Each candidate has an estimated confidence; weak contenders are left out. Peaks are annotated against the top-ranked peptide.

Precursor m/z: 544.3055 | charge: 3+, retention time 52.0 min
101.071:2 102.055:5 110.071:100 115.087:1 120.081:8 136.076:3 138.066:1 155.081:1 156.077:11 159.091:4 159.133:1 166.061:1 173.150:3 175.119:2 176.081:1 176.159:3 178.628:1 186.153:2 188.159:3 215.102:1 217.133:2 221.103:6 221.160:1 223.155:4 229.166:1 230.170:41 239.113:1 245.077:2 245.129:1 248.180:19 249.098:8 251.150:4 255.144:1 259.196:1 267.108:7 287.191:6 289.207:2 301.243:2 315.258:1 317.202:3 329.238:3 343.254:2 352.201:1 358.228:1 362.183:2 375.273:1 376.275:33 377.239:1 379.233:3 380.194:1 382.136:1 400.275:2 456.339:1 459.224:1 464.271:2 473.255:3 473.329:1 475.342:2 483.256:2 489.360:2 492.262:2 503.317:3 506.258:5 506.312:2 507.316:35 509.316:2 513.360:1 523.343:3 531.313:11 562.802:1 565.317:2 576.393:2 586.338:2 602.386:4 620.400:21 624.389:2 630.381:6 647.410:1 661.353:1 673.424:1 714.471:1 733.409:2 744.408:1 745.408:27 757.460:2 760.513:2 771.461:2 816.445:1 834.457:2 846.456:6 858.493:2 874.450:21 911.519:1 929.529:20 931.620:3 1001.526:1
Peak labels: 110.071 is Imm-H | 230.170 is tag ion | 507.316 is y2 | 376.275 is y1 | 745.408 is b5 | 620.400 is y3 | 874.450 is b6 | 531.313 is b3 | 249.098 is internal EH-18 | 120.081 is Imm-F | 267.108 is internal EH | 287.191 is b1 | 846.456 is a6 | 630.381 is b4 | 102.055 is Imm-E | 506.258 is b7(2+) | 223.155 is internal HL-28 | 602.386 is y3-18 | 251.150 is internal HL | 503.317 is a3 | 379.233 is y4(2+) | 492.262 is y6-18(2+) | 757.460 is y4 | 217.133 is internal PF-28 | 245.077 is internal DE | 362.183 is internal EHL-18 | 239.113 is internal EH-28 | 259.196 is a1 | 380.194 is internal EHL | 1001.526 is y6 | 245.129 is internal PF | 382.136 is internal DEH | 459.224 is internal PFVD | 215.102 is internal VD | 562.802 is b8(2+)
Sequences that fit:
  (tmt)-GPFVDEHLMK(tmt) (confidence 99%)
PTMs: a TMT 6/10/11-plex tag on the N-terminus and a TMT 6/10/11-plex tag on K10
Theoretical neutral mass: 1629.8954 Da
Error: -0.5 ppm
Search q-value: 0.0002
Residues the ladder does not order: P2-F3

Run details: Digested with trypsin. MS/MS on Q Exactive, fragmentation by HCD.